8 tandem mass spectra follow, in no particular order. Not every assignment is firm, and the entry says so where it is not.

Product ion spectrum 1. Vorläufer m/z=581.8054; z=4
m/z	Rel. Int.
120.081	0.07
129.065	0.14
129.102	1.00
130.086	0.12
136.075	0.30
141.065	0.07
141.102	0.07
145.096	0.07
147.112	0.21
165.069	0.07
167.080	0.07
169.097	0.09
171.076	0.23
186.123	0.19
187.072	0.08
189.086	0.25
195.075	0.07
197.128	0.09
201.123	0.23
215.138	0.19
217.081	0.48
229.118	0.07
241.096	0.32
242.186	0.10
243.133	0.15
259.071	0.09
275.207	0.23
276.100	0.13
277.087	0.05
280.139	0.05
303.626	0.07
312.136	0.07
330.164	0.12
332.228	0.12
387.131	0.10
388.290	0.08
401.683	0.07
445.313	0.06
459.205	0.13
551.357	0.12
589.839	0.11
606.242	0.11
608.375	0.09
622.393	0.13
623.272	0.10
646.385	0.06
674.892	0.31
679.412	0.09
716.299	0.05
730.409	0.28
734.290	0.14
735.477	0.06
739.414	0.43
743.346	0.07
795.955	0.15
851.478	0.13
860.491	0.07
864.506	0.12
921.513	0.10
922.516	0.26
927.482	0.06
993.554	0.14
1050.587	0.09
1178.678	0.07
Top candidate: TDLEM(+15.99)QIEGLK(+57.02)EELAYLKK (prob. 0.75)
Identified fragments:
129.102 → y(1)-H2O
130.086 → y(1)-NH3
136.075 → immonium Y
147.112 → y(1)
187.072 → EG internal
189.086 → a(2)
201.123 → DL-CO internal
215.138 → LE-CO internal
217.081 → b(2)
229.118 → DL internal
242.186 → LK internal
243.133 → LE internal
259.071 → EM(+15.99)-H2O internal
275.207 → y(2)
276.100 → M(+15.99)Q internal
277.087 → EM(+15.99) internal
330.164 → b(3)
388.290 → y(3)
459.205 → b(4)
551.357 → y(4)
589.839 → y(9) 2+
606.242 → b(5)
622.393 → y(5)
646.385 → y(10) 2+
674.892 → y(11) 2+
716.299 → b(6)-H2O
730.409 → y(12)-H2O 2+
734.290 → b(6)
735.477 → y(6)
739.414 → y(12) 2+
795.955 → y(13) 2+
851.478 → y(14)-NH3 2+
864.506 → y(7)
993.554 → y(8)
1178.678 → y(9)

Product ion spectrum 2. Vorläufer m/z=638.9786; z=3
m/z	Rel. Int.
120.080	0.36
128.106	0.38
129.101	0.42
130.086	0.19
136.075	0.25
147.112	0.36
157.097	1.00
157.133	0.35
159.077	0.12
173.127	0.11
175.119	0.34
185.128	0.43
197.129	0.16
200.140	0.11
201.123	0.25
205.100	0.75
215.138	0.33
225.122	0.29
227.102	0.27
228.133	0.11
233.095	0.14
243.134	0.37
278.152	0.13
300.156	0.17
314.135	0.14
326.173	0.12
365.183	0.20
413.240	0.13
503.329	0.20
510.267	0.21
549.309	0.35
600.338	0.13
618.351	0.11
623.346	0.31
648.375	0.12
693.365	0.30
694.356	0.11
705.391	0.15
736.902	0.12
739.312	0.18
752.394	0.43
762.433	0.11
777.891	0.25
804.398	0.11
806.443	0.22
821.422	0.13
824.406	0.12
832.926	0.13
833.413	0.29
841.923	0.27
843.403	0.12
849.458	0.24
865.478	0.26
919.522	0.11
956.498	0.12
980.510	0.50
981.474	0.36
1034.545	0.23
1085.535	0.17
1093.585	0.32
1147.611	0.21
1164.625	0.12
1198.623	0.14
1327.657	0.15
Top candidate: TMQNLEIELQSQLSMK plus a sodium ion in place of a proton (+21.982 Da), site not determined (prob. 0.90)
Identified fragments:
129.101 → y(1)-H2O
130.086 → y(1)-NH3
147.112 → y(1)
205.100 → a(2)
233.095 → b(2)
278.152 → y(2)
365.183 → y(3)
693.365 → y(6)
777.891 → y(13) 2+
804.398 → y(7)-NH3
821.422 → y(7)
832.926 → y(14)-H2O 2+
833.413 → y(14)-NH3 2+
841.923 → y(14) 2+
1085.535 → y(9)
1198.623 → y(10)
1327.657 → y(11)

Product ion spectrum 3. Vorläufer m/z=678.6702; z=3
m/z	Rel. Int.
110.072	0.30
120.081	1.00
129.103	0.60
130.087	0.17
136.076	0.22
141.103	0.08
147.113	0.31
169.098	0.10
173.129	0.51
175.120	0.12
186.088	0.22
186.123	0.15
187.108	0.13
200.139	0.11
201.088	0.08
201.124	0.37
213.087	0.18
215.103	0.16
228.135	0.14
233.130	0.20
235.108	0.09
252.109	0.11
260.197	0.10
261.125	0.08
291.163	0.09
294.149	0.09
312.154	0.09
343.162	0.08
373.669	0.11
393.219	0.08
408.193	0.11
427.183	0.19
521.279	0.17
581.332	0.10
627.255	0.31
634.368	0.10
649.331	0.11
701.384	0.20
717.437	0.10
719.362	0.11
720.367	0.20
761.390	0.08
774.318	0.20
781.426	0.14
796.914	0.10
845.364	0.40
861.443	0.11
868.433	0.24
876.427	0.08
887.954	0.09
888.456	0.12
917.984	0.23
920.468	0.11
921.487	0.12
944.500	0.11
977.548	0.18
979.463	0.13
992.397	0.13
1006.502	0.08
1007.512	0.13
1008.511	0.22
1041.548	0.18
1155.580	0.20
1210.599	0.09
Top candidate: VDINAPDVDVQGPDW(+15.99)HLK (prob. 0.30)
Identified fragments:
110.072 → immonium H
129.103 → y(1)-H2O
130.087 → y(1)-NH3
147.113 → y(1)
187.108 → a(2)
215.103 → b(2)
260.197 → y(2)
868.433 → y(7)
979.463 → y(8)-NH3
1210.599 → y(10)

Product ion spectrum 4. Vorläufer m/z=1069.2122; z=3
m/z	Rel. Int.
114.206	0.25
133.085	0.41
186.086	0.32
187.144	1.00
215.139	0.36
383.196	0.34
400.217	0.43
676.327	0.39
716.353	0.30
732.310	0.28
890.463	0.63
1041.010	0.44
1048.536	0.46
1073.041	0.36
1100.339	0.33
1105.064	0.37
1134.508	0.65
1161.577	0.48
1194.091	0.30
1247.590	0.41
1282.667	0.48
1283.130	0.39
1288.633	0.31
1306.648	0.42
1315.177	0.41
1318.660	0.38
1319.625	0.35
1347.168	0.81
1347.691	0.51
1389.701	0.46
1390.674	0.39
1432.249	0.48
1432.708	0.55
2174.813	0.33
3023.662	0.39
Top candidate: TLQGLEIELQSQ(+0.98)LSM(+15.99)KAALEDTLAETEAR (prob. 0.65)
Identified fragments:
186.086 → QG internal
187.144 → a(2)
215.139 → b(2)
383.196 → b(4)-NH3
400.217 → b(4)
676.327 → y(6)
890.463 → y(8)
1041.010 → y(19) 2+
1134.508 → y(10)
1161.577 → y(21) 2+
1247.590 → y(11)
1282.667 → y(23) 2+
1318.660 → y(12)
1347.168 → y(24) 2+
1389.701 → y(13)

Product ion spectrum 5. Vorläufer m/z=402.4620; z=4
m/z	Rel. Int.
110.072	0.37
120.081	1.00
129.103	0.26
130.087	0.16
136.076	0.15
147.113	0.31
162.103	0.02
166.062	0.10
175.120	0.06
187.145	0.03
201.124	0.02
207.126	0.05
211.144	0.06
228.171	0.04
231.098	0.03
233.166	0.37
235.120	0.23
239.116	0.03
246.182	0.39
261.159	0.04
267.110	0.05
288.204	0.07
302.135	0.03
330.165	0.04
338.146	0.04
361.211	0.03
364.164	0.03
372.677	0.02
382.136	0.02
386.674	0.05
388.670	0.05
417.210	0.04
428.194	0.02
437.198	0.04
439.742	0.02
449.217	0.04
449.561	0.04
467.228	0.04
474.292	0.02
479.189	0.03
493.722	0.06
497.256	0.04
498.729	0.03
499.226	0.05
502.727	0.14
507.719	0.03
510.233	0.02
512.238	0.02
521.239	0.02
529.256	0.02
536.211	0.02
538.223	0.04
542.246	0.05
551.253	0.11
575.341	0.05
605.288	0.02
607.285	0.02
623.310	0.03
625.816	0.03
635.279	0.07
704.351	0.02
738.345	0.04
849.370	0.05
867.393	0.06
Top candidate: FIPHEN(+0.98)GVHTIDVK (prob. 0.80)
Identified fragments:
110.072 → immonium H
120.081 → immonium F
129.103 → y(1)-H2O
130.087 → y(1)-NH3
147.113 → y(1)
207.126 → PH-CO internal
211.144 → IP internal
228.171 → y(2)-H2O
233.166 → a(2)
235.120 → PH internal
239.116 → HT internal
246.182 → y(2)
261.159 → b(2)
267.110 → HE internal
330.165 → TID internal
361.211 → y(3)
364.164 → PHE internal
382.136 → HEN(+0.98) internal
417.210 → y(11) 3+
449.561 → y(12) 3+
467.228 → HTID internal
474.292 → y(4)
479.189 → PHEN(+0.98) internal
536.211 → PHEN(+0.98)G internal
575.341 → y(5)
635.279 → PHEN(+0.98)GV internal

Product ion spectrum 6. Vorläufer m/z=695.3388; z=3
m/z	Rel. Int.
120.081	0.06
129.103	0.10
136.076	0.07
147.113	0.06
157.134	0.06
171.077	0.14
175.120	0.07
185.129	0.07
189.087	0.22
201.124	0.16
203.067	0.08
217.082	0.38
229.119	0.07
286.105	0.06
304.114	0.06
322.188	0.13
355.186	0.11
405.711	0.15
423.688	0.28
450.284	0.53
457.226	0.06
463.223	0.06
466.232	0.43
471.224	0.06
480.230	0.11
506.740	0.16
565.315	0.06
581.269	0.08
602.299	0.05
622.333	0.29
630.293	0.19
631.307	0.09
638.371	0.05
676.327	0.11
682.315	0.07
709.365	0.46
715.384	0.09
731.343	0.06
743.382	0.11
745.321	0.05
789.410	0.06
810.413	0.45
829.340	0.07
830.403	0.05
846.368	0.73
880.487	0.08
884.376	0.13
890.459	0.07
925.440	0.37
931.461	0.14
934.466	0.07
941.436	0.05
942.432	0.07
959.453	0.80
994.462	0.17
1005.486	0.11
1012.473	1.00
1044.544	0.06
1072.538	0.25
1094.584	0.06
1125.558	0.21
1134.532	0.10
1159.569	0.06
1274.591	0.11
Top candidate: no confident match

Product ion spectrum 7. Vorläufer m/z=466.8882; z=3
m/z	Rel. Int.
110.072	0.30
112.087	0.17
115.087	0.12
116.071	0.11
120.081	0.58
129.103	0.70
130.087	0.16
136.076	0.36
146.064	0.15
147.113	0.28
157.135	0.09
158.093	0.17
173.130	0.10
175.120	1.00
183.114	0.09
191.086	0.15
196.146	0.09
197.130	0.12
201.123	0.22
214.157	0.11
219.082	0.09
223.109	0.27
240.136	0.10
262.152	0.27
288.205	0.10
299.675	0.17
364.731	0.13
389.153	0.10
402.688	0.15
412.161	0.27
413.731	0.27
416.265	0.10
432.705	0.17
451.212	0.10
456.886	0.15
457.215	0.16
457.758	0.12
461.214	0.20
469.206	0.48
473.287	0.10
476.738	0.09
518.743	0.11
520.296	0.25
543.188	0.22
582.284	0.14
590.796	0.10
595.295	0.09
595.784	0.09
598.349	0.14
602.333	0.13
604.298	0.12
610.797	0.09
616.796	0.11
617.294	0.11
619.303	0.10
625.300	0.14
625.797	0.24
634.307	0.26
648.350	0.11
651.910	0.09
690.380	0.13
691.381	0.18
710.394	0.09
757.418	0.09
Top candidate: MSVEADINGLRR with a calcium ion in place of two protons (+37.947 Da) (unlocalised) (prob. 0.40)
Identified fragments:
112.087 → immonium R-NH3
158.093 → y(1)-NH3
175.120 → y(1)
191.086 → a(2)
219.082 → b(2)
299.675 → y(5)-NH3 2+
364.731 → y(6) 2+
432.705 → y(7)-NH3 2+
461.214 → prec-NH3 3+
476.738 → y(8) 2+
582.284 → y(10)-NH3 2+
590.796 → y(10) 2+
598.349 → y(5)-NH3
625.300 → y(11)-H2O 2+
625.797 → y(11)-NH3 2+
634.307 → y(11) 2+

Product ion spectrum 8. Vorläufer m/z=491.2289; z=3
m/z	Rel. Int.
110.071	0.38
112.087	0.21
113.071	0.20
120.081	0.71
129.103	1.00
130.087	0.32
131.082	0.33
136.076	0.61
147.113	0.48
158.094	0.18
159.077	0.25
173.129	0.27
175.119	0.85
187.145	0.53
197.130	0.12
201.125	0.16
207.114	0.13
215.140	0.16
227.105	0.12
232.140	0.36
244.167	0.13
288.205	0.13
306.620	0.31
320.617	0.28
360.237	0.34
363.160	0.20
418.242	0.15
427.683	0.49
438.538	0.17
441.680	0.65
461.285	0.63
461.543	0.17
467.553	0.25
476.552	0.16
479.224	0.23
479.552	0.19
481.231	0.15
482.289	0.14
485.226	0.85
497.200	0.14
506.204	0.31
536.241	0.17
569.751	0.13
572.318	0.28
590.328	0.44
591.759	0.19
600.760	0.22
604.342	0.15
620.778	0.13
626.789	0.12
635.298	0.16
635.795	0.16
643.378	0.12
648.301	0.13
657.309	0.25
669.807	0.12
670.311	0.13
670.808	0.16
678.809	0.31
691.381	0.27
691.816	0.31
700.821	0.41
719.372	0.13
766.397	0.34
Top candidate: unassigned

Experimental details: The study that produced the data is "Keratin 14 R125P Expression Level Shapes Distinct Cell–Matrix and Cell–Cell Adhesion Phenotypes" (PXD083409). The sample material stems from Homo sapiens. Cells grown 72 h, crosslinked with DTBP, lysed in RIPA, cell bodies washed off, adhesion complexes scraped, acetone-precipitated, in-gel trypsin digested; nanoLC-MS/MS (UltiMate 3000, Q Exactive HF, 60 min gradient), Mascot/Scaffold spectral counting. Sample details: material: integrin adhesion complexes from keratinocytes; time: 72 h culture; extract: DTBP-crosslinked integrin adhesion complex isolation, in-gel trypsin digestion. Protease: trypsin. Instrument for these spectra: Q Exactive HF.